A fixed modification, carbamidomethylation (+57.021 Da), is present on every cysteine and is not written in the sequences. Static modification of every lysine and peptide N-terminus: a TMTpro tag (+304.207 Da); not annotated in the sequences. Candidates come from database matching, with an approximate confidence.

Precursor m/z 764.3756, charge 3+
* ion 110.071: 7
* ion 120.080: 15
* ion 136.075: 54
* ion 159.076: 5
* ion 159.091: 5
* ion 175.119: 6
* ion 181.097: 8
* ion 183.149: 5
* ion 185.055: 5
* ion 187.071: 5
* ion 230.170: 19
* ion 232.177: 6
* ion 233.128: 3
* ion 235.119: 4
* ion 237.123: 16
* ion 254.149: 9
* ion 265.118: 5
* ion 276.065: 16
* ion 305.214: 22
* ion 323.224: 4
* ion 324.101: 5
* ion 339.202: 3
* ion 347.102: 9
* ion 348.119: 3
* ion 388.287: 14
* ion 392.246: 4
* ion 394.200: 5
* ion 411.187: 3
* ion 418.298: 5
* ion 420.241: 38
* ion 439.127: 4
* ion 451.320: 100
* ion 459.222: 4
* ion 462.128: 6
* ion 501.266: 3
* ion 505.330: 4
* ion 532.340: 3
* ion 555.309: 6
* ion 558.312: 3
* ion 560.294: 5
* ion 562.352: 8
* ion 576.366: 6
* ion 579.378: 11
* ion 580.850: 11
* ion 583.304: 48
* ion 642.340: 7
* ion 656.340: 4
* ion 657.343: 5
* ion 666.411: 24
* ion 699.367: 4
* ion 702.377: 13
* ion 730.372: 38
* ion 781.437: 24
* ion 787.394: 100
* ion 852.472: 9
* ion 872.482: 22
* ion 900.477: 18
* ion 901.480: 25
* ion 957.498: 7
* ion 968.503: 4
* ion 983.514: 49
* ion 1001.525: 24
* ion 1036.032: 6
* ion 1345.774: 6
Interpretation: DYFGLTYCDADSQK, firm, 99%
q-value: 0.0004 | Protein match: Erythrocyte membrane protein band 4.1 like 1 (Epb41l1, E9PV14) | Residues: 136-149 | Taxon: Mus musculus | Precursor neutral mass: 2290.105 Da | Order taken from the database: Y7-D9
Fragment annotation: 451.320 (y1); 579.378 (y2); 666.411 (y3); 781.437 (y4); 852.472 (y5); 420.241 (b1); 583.304 (b2); 730.372 (b3); 787.394 (b4); 900.477 (b5); 1001.525 (b6); 562.352 (y2-NH3); 983.514 (b6-H2O); 392.246 (a1); 555.309 (a2); 702.377 (a3); 872.482 (a5); 159.076 (internal DA-CO); 187.071 (internal DA); 237.123 (internal TY-CO); 265.118 (internal TY); 276.065 (internal CD); 324.101 (internal YC); 347.102 (internal CDA); 439.127 (internal YCD); 462.128 (internal CDAD); 120.080 (imm F); 136.075 (imm Y); 305.214 (whole tag)

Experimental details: Derived from Mus musculus. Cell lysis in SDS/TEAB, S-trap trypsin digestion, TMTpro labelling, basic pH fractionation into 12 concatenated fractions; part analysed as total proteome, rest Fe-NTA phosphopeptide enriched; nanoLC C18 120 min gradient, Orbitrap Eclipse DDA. Recorded for this sample: material: chondrocytes; extract: total protein (unenriched); fraction: 04. Cleavage enzyme: trypsin.